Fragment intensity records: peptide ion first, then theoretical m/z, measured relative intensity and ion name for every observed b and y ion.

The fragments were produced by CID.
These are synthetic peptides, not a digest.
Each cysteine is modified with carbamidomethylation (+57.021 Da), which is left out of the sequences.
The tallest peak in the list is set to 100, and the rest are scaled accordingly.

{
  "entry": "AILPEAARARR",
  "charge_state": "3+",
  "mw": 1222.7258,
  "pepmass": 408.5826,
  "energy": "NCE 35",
  "mz": [166.114, 175.119, 185.128, 201.632, 279.683, 298.213, 315.201, 331.220, 350.720, 395.265, 402.257, 411.745, 415.241, 447.264, 463.768, 520.310, 524.308, 525.314, 558.358, 576.852, 595.345, 629.395, 666.382, 822.483, 893.520, 926.528],
  "h": [1, 1, 14, 1, 1, 6, 1, 1, 1, 1, 1, 1, 1, 1, 100, 100, 1, 1, 1, 2, 1, 1, 1, 1, 1, 1],
  "assignment": ["y2++", "y1", "b2", "y3++", "y4++", "b3", "y5++", "y2", "y6++", "b4", "y3", "b8++", "y7++", "b9++", "y8++", "y9++", "b5", "b10++", "y4", "y10++", "b6", "y5", "b7", "b8", "b9", "y8"]
}

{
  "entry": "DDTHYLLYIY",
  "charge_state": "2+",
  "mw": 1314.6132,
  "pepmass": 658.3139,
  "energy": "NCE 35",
  "mz": [231.061, 295.165, 373.161, 458.229, 511.235, 543.287, 567.777, 571.313, 600.800, 632.231, 684.397, 745.315, 847.460, 858.399, 984.519, 1021.463, 1085.567, 1134.547],
  "h": [1, 24, 1, 13, 29, 2, 100, 7, 2, 2, 1, 8, 1, 31, 1, 79, 1, 31],
  "assignment": ["b2", "y2", "b6++", "y3", "b8++", "y8++", "b9++", "y4", "y9++", "b5", "y5", "b6", "y6", "b7", "y7", "b8", "y8", "b9"]
}

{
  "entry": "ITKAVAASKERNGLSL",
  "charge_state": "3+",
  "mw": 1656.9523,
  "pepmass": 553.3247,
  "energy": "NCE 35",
  "mz": [172.121, 215.139, 219.134, 257.173, 328.211, 330.195, 332.218, 343.234, 371.727, 389.239, 414.271, 500.295, 502.280, 503.282, 513.340, 537.799, 573.317, 578.346, 584.377, 622.852, 635.367, 655.414, 658.370, 659.383, 663.878, 720.420, 722.418, 742.446, 763.936, 772.941, 788.426, 870.541, 916.521, 1003.553, 1074.590, 1145.627, 1244.696, 1269.727],
  "h": [1, 6, 6, 1, 1, 1, 1, 4, 5, 4, 4, 24, 5, 8, 8, 8, 9, 3, 5, 21, 5, 7, 55, 16, 4, 13, 100, 5, 26, 54, 10, 1, 2, 1, 1, 1, 1, 1],
  "assignment": ["b3++", "b2", "y2", "b5++", "b7++", "y6++", "y3", "b3", "b8++", "y4", "b4", "b10++", "y9++", "y5", "b5", "y10++", "y11++", "b11++", "b6", "y12++", "b12++", "b7", "y13++", "y6", "b13++", "b14++", "y14++", "b8", "b15++", "y15++", "y7", "b9", "y8", "y9", "y10", "y11", "y12", "b12"]
}

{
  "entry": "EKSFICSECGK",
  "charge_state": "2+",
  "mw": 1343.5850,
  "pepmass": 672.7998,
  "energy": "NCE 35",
  "mz": [204.134, 258.145, 303.168, 345.177, 364.165, 383.184, 427.181, 491.221, 492.245, 493.208, 500.715, 544.231, 571.236, 580.240, 599.747, 605.329, 608.278, 740.270, 765.360, 852.392, 853.354, 981.435, 1000.423, 1087.455, 1141.465, 1198.487, 1215.550],
  "h": [2, 8, 1, 7, 16, 1, 1, 1, 4, 6, 1, 1, 1, 31, 3, 10, 18, 100, 4, 2, 47, 7, 34, 92, 2, 4, 1],
  "assignment": ["y2", "b2", "b5++", "b3", "y3", "b6++", "y7++", "b8++", "b4", "y4", "y8++", "y9++", "b9++", "y5", "b10++", "b5", "y10++", "y6", "b6", "b7", "y7", "b8", "y8", "y9", "b9", "b10", "y10"]
}

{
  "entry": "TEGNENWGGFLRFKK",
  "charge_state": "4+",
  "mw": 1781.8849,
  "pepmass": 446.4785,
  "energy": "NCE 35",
  "mz": [138.108, 141.430, 147.113, 193.464, 231.098, 231.159, 275.208, 280.181, 288.119, 299.189, 318.196, 346.234, 380.222, 402.162, 418.237, 422.276, 448.279, 461.251, 476.790, 499.265, 518.272, 531.205, 561.286, 569.830, 578.377, 645.247, 681.315, 691.372, 691.461, 748.394, 831.327, 841.426, 952.573, 1138.652],
  "h": [1, 1, 2, 1, 11, 11, 1, 1, 1, 1, 2, 3, 14, 21, 12, 3, 2, 1, 100, 1, 14, 6, 3, 41, 1, 11, 1, 1, 1, 1, 1, 1, 1, 1],
  "assignment": ["y2++", "y3+++", "y1", "y4+++", "b2", "y5+++", "y2", "y6+++", "b3", "y7+++", "y8+++", "y5++", "y9+++", "b4", "y10+++", "y3", "y7++", "y11+++", "y8++", "y12+++", "y13+++", "b5", "y14+++", "y9++", "y4", "b6", "b12++", "y11++", "y5", "y12++", "b7", "y14++", "y8", "y9"]
}

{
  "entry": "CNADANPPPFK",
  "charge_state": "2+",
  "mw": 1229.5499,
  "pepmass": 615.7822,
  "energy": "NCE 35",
  "mz": [275.081, 293.173, 294.181, 346.118, 350.195, 391.234, 443.227, 461.145, 478.745, 488.287, 532.182, 535.767, 585.340, 646.225, 699.382, 743.278, 770.420, 840.331, 885.446, 937.383, 956.484, 1070.526, 1084.452],
  "h": [10, 1, 1, 11, 1, 7, 4, 10, 2, 18, 10, 2, 100, 27, 22, 6, 16, 3, 25, 2, 24, 1, 9],
  "assignment": ["b2", "y5++", "y2", "b3", "y6++", "y3", "y8++", "b4", "y9++", "y4", "b5", "y10++", "y5", "b6", "y6", "b7", "y7", "b8", "y8", "b9", "y9", "y10", "b10"]
}

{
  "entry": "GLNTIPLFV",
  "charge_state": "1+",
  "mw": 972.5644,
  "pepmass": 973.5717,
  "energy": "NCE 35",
  "mz": [285.156, 378.239, 386.203, 475.292, 499.287, 588.376, 596.340, 689.423, 709.424, 803.466, 856.493, 916.550],
  "h": [1, 1, 2, 100, 18, 2, 1, 1, 5, 1, 30, 1],
  "assignment": ["b3", "y3", "b4", "y4", "b5", "y5", "b6", "y6", "b7", "y7", "b8", "y8"]
}

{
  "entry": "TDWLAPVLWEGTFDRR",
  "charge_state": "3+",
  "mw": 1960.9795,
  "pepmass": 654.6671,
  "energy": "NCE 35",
  "mz": [217.082, 331.220, 347.685, 376.196, 403.161, 446.247, 516.245, 533.757, 587.282, 590.299, 593.315, 639.833, 684.335, 688.359, 694.363, 723.878, 751.385, 780.420, 783.404, 873.460, 880.427, 894.441, 896.488, 930.973, 1066.506, 1082.567, 1179.591, 1211.609, 1268.631, 1446.749, 1631.774],
  "h": [4, 1, 1, 1, 10, 1, 7, 1, 7, 1, 1, 2, 1, 43, 1, 83, 1, 58, 1, 100, 1, 1, 1, 3, 1, 1, 1, 1, 1, 1, 1],
  "assignment": ["b2", "y2", "y5++", "y6++", "b3", "y3", "b4", "y8++", "b5", "y9++", "y4", "y10++", "b6", "y11++", "y5", "y12++", "y6", "y13++", "b7", "y14++", "y7", "b15++", "b8", "y15++", "y8", "b9", "y9", "b10", "b11", "y12", "b14"]
}